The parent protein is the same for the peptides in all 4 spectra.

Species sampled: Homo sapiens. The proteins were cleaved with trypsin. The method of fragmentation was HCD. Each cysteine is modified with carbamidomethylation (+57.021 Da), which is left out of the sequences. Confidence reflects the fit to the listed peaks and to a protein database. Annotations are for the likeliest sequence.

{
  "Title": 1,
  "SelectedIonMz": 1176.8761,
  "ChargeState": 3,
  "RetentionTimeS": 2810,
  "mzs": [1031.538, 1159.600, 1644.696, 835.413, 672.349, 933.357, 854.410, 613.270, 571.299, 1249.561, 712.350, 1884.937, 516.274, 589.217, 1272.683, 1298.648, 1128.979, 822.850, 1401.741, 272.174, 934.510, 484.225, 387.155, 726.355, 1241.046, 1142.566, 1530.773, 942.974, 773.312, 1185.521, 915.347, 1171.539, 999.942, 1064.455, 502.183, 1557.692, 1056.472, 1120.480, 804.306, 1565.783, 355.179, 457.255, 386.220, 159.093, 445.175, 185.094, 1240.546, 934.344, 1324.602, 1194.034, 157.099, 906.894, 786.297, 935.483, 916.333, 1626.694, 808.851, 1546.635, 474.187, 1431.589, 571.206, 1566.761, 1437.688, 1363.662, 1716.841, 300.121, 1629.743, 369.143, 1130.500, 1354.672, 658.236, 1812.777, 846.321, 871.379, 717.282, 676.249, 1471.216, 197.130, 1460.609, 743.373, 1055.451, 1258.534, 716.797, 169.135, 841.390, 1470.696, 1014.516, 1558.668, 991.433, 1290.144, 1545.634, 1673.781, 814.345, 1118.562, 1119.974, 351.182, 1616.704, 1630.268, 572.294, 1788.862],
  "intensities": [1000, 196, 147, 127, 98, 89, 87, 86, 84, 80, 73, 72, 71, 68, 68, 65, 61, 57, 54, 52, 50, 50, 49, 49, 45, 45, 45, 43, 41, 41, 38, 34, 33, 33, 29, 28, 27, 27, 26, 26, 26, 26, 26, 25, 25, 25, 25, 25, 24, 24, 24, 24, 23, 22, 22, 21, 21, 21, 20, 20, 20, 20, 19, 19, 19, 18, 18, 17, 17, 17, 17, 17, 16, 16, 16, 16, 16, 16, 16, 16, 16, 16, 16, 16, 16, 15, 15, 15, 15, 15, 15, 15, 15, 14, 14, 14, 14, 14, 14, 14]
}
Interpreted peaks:
272.17: y2
386.22: y3
457.26: y4
571.30: y5
672.35: y6
835.41: y7
1031.54: y9
516.27: y9++
1159.60: y10
1272.68: y11
1401.74: y12
1530.77: y13
1716.84: y14
1884.94: y16
942.97: y16++
1298.65: y22++
1470.70: y25++
185.09: b2
387.16: b4
474.19: b5
589.22: b6
676.25: b7
804.31: b8
933.36: b9
1431.59: b13
1545.63: b14
773.31: b14++
1644.70: b15
822.85: b15++
871.38: b16++
1812.78: b17
906.89: b17++
999.94: b18++
1064.46: b19++
1128.98: b20++
1185.52: b21++
1249.56: b22++
1014.52: y9-NH3
1142.57: y10-NH3
1290.14: y22-NH3++
1354.67: y23-NH3++
369.14: b4-H2O
571.21: b6-H2O
658.24: b7-H2O
786.30: b8-H2O
915.35: b9-H2O
916.33: b9-NH3
1626.69: b15-H2O
814.35: b15-NH3++
991.43: b18-NH3++
1055.45: b19-H2O++
1119.97: b20-H2O++
1120.48: b20-NH3++
1240.55: b22-H2O++
1241.05: b22-NH3++
157.10: a2
1616.70: a15
169.14: internal-VP-CO
197.13: internal-VP
300.12: internal-PSD
351.18: internal-HNV
355.18: internal-PAW
445.18: internal-WEE
484.23: internal-PAWE
502.18: internal-PSDSD
613.27: internal-PAWEE
712.35: internal-PTYHNV
726.36: internal-PAWEEL
159.09: imm(W)
1546.64: b14 M+1
First choice: SPSDSDSQEPTYHNVPAWEELQPVYTNANPR, high

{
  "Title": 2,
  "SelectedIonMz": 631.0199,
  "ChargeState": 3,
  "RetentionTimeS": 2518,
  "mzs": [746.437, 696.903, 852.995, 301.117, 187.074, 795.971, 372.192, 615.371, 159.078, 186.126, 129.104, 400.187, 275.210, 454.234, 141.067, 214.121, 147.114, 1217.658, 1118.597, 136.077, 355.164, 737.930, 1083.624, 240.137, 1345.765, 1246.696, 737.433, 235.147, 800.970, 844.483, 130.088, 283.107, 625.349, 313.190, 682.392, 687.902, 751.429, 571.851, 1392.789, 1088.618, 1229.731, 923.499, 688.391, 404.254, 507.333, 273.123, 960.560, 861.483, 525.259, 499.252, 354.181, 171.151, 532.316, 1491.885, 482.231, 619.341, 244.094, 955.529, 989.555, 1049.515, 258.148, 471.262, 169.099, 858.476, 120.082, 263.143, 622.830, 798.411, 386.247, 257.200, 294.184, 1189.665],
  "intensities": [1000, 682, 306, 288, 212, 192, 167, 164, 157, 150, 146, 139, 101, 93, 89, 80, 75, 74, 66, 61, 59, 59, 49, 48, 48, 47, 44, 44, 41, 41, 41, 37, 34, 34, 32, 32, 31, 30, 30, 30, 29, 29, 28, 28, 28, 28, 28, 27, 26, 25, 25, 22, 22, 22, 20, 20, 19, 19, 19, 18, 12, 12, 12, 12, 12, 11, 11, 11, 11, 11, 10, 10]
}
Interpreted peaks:
147.11: y1
275.21: y2
404.25: y3
532.32: y4
507.33: y8++
571.85: y9++
1229.73: y10
615.37: y10++
1392.79: y11
696.90: y11++
746.44: y12++
795.97: y13++
853.00: y14++
187.07: b2
301.12: b3
400.19: b4
499.25: b5
129.10: y1-H2O
130.09: y1-NH3
257.20: y2-H2O
386.25: y3-H2O
258.15: y4-NH3++
687.90: y11-H2O++
688.39: y11-NH3++
737.43: y12-H2O++
737.93: y12-NH3++
844.48: y14-NH3++
283.11: b3-H2O
482.23: b5-NH3
159.08: a2
273.12: a3
372.19: a4
471.26: a5
625.35: precursor-NH3+++
186.13: internal-NV-CO
214.12: internal-NV
235.15: internal-VY-CO
244.09: internal-EN
263.14: internal-VY
313.19: internal-NVV
136.08: imm(Y)
First choice: GENVVYSEVRIIQEKK, high

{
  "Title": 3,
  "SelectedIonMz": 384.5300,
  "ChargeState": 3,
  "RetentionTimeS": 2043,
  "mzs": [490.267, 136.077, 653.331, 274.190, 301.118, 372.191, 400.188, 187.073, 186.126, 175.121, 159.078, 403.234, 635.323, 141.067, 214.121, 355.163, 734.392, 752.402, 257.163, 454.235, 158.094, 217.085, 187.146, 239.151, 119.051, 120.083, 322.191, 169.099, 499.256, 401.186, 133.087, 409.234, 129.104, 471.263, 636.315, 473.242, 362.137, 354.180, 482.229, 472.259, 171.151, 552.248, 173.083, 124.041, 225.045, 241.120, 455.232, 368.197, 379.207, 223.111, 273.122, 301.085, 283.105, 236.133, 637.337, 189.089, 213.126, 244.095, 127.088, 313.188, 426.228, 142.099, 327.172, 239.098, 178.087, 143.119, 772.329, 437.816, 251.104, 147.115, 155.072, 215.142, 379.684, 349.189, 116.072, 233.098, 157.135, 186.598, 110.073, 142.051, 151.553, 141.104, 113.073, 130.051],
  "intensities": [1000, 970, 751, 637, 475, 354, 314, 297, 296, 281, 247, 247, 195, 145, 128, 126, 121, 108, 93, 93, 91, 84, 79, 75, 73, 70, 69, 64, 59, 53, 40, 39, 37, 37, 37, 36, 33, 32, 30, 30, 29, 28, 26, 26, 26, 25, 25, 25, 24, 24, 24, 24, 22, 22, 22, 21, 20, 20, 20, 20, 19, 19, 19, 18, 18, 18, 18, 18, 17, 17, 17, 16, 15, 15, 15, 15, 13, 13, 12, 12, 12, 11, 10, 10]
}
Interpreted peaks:
175.12: y1
274.19: y2
403.23: y3
490.27: y4
653.33: y5
327.17: y5++
752.40: y6
187.07: b2
301.12: b3
400.19: b4
499.26: b5
158.09: y1-NH3
257.16: y2-NH3
472.26: y4-H2O
473.24: y4-NH3
635.32: y5-H2O
734.39: y6-H2O
283.11: b3-H2O
482.23: b5-NH3
159.08: a2
273.12: a3
372.19: a4
471.26: a5
186.13: internal-NV-CO
189.09: internal-SE-CO
214.12: internal-NV
217.09: internal-SE
223.11: internal-YS-CO
244.10: internal-EN
251.10: internal-YS
313.19: internal-NVV
136.08: imm(Y)
First choice: GENVVYSEVR, high

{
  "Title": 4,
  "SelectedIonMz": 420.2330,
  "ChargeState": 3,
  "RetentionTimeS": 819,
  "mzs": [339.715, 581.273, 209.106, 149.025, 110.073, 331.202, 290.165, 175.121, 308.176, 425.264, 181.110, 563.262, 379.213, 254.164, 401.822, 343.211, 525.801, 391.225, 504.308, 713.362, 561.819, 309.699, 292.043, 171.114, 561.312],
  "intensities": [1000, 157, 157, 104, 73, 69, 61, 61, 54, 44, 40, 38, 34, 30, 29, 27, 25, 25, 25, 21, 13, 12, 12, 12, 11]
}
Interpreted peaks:
175.12: y1
425.26: y3
339.72: y5++
525.80: y9++
209.11: b2
308.18: b3
379.21: b4
581.27: b6
331.20: y5-NH3++
290.17: b3-H2O
563.26: b6-H2O
181.11: a2
171.11: internal-AV
254.16: internal-PR
391.23: internal-PRH
504.31: internal-PRHL
110.07: imm(H)
First choice: HAVASDPRHLR, high

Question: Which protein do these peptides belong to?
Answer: Fc receptor-like protein 5 (FCRL5, Q96RD9).

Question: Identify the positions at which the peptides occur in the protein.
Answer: SPSDSDSQEPTYHNVPAWEELQPVYTNANPR (888-918), GENVVYSEVR (919-928), GENVVYSEVRIIQEKK (919-934), HAVASDPRHLR (936-946).

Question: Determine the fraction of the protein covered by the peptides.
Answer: Covered: 58 of 977 residues = 6%.